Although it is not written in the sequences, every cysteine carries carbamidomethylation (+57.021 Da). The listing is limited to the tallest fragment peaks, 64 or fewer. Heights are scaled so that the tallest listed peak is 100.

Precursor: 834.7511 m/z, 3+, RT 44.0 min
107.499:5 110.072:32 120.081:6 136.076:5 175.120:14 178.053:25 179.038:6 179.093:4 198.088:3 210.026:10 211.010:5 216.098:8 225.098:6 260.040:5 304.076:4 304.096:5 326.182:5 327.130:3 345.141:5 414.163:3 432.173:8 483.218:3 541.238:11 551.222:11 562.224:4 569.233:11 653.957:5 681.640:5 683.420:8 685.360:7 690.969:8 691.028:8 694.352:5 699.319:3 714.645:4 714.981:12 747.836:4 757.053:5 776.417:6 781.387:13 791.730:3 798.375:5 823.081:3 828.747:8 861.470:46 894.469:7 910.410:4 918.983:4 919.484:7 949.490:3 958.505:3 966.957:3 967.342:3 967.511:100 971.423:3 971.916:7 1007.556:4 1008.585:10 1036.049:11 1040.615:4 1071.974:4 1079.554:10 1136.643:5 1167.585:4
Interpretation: (ac)-SSQSHPDGLSGRDQPVELLNPAR [confident]
Modifications: acetylation on the N-terminus | Intensity explained: 60% | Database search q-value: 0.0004 | Species: Homo sapiens
Matched peaks: 110.07 immonium H; 175.12 y1; 198.09 int SQ-H2O; 216.10 int SQ; 225.10 int SH; 326.18 y3-NH3; 327.13 b3-H2O; 345.14 b3; 414.16 b4-H2O; 432.17 b4; 541.24 a5; 551.22 b5-H2O; 569.23 b5; 683.42 y6; 747.84 b14(2+); 776.42 y14(2+); 828.75 p-H2O(3+); 861.47 y16(2+); 910.41 b17(2+); 918.98 y17(2+); 919.48 y17(2+) M+1; 958.51 y18-H2O(2+); 966.96 b18(2+); 967.51 y18(2+); 1008.59 y9; 1079.55 y20(2+); 1136.64 y10

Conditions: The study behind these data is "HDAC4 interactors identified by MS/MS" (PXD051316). The origin of the sample is Homo sapiens. The study investigates how HDAC4 forms a complex with HDAC1/HDAC2 to deacetylate H2BK120 and support homologous recombination DNA repair, and how HDAC4 degradation contributes to senescence. For interactor discovery, GFP-tagged HDAC4 was pulled down from leiomyosarcoma cell lysates with GFP-Trap beads (V5-Trap beads as control) and the co-purified proteins were identified by LC-MS/MS. Recorded for this sample: strain: SK-LMS-1; material: cell lysate; genotype: HDAC4-GFP expression; treatment: HDAC4-GFP pull-down (GFP-Trap beads); extract: immunoprecipitate, in-gel trypsin digest; method: nano LC-MS/MS, Top20 data-dependent acquisition. Digestion: trypsin. Method used for fragmentation: HCD.